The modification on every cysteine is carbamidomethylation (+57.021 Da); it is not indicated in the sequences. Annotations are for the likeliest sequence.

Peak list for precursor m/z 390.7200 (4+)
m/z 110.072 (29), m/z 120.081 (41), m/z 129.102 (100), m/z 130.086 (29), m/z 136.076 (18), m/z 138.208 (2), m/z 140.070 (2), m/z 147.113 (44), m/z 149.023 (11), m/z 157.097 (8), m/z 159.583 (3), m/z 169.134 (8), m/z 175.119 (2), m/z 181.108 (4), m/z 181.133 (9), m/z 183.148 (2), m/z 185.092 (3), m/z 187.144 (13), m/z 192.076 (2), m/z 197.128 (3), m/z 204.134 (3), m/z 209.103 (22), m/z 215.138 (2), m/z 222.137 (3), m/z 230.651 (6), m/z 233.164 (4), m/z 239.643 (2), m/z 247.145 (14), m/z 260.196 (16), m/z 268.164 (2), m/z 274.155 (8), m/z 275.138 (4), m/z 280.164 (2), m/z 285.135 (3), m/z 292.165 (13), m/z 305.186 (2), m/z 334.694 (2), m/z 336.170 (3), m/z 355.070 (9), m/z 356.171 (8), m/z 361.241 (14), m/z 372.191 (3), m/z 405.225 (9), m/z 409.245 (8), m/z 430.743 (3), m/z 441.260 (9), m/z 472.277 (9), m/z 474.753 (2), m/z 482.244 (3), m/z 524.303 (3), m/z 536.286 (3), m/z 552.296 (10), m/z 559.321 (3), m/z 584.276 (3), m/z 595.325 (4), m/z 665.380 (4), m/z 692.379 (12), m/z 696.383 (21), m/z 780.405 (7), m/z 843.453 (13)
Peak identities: 147.11: y1; 260.20: y2; 361.24: y3; 292.17: b2; 559.32: b5; 280.16: b5²⁺; 696.38: b6; 843.45: b7; 536.29: b9²⁺; 129.10: y1-H2O; 130.09: y1-NH3; 472.28: y4-NH3; 274.16: b2-H2O; 275.14: b2-NH3; 372.19: b3-NH3; 169.13: internal PV-CO; 181.11: internal AH-CO; 187.14: internal TL-CO; 197.13: internal PV; 209.10: internal AH; 215.14: internal TL; 268.16: internal PVA; 285.14: internal HF; 356.17: internal AHF; 405.23: internal PVAH; 552.30: internal PVAHF; 665.38: internal PVAHFI; 110.07: imm. H; 120.08: imm. F; 136.08: imm. Y
Peptide call: KYPVAHFIDQTLK
Probability correct: 0.99
Modified residues: none | Theoretical neutral mass: 1558.8508 Da | Error: +0.1 ppm | Backbone bonds with an ion: 8 of 12 | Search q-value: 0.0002 | Order not shown by the fragments: K1-Y2, P3-A5, I8-D9

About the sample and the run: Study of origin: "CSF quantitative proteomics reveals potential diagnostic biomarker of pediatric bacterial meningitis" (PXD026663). The analysed material came from Homo sapiens. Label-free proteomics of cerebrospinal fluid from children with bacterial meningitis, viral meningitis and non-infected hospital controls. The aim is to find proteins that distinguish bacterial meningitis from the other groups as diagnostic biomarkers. Experimental condition: material: cerebrospinal fluid. Protease for the digest: trypsin. For these measurements the instrument was Q Exactive. Fragment m/z values are singly charged equivalents where a charge could be assigned, and as recorded otherwise.